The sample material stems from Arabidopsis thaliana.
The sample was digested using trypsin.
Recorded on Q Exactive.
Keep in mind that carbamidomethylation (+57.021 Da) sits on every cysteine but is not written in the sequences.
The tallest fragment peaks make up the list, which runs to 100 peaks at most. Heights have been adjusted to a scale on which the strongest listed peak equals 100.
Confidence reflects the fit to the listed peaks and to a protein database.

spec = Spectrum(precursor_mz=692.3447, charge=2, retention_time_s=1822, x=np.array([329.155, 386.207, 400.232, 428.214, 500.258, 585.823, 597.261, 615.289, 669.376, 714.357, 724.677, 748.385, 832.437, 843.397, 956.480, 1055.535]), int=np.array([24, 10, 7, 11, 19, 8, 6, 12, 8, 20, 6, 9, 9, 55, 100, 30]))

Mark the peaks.
y4 (500.258) | y5 +D (615.289) | y6 +V (714.357) | y7 +E (843.397) | y8 +I (956.480) | y9 +V (1055.535) | b5 (428.214)

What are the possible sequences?
GAEAVIEVDNPNR (confidence 90%)

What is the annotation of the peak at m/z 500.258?
It is y4 at m/z 500.258: the last 4 residues (NPNR), charge 1+.

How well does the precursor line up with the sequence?
We calculate m/z 692.3468, so the error is -3.0 ppm.

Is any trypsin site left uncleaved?
No, none.

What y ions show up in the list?
y4, y5, y6, y7, y8 and y9.